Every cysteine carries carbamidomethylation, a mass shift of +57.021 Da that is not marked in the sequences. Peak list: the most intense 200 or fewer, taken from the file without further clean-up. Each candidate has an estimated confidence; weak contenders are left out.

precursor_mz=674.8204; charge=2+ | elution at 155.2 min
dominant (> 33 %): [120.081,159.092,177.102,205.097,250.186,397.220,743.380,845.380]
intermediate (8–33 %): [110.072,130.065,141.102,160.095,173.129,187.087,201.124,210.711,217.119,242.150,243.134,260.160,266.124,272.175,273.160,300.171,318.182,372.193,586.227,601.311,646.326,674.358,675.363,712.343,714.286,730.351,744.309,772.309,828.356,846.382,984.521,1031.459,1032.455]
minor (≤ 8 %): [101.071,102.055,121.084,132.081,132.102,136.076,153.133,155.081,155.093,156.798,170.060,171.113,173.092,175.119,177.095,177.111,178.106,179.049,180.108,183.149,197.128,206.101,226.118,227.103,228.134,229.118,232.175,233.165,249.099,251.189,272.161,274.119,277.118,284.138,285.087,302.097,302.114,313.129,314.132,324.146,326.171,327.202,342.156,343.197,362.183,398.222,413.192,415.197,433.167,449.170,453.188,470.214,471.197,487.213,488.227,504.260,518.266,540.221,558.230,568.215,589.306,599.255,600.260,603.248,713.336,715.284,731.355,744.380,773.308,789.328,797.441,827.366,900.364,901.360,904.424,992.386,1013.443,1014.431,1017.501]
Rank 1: GFLWDEGFHQL
Est. probability: 0.99
Also possible: nothing close
Formula: C65H85N15O17
Theoretical neutral mass: 1347.6248 Da
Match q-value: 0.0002
Observed mass: 1347.626 Da
Peptide ends: one end was not made by the enzyme
Order not fixed by the main ion series: G1-F2, G7-F8
What each peak is:
159.092  imm. W
177.102  a2
205.097  b2
120.081  imm. F
397.220  y3
845.380  y7
110.072  imm. H
1031.459  y8
266.124  internal-HQ
846.382  y7 isotope
318.182  b3
601.311  y5
300.171  b3-H2O
730.351  y6
160.095  imm. W isotope
187.087  b2-H2O
243.134  y2-NH3
242.150  y2-H2O
1032.455  y8 isotope
828.356  y7-NH3
712.343  y6-H2O
260.160  y2
342.156  internal-GFH
178.106  a2 isotope
398.222  y3 isotope
1014.431  y8-NH3
504.260  b4
470.214  internal-GFHQ
101.071  imm. Q
731.355  y6 isotope
302.114  internal-WD
121.084  imm. F isotope
302.097  internal-DEG
1013.443  y8-H2O
449.170  internal-DEGF
827.366  y7-H2O
415.197  internal-LWD
471.197  internal-EGFH
206.101  b2 isotope
413.192  internal-FHQ
102.055  imm. E
274.119  internal-WD-CO
132.102  y1

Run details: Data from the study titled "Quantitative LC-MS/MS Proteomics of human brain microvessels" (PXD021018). Material from Homo sapiens was analysed. Label-free quantitative proteomics of microvessels isolated from human brain samples to measure drug-metabolizing enzymes, transporters and other proteins for use in physiologically based pharmacokinetic models. The samples are individual donor brains. The digest was prepared with trypsin. Acquired on Q Exactive HF with HCD.